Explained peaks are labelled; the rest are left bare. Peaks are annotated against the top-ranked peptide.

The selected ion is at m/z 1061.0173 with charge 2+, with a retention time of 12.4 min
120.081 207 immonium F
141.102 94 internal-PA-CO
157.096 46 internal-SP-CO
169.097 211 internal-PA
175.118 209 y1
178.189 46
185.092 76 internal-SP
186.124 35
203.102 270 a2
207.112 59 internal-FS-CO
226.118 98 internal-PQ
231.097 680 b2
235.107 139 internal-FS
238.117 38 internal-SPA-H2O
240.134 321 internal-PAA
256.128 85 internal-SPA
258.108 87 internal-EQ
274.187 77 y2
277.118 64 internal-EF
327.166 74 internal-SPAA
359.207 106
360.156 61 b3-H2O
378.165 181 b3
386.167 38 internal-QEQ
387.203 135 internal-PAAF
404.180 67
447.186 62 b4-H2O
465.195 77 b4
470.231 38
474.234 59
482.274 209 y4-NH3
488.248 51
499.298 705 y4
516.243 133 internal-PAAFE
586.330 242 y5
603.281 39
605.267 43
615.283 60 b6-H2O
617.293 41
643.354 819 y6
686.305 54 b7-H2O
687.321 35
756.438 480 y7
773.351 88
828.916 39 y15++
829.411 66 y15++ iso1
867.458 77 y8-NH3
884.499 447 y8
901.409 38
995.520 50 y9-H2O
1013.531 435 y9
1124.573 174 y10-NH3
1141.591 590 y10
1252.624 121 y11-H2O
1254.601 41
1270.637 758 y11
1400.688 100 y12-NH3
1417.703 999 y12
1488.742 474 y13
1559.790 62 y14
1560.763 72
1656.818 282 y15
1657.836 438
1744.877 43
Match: TEFSPAAFEQEQLGSPQVR
Confidence in the match: confident
Modified residues: none | Formula: C93H141N25O32 | Calculated mass: 2120.0174 Da | Precursor error: +1.2 ppm | Observed mass: 2120.020 Da

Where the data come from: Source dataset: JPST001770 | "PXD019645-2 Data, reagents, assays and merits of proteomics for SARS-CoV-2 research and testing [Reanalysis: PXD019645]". Protein cleavage by trypsin. The spectra were recorded on Orbitrap Fusion Lumos.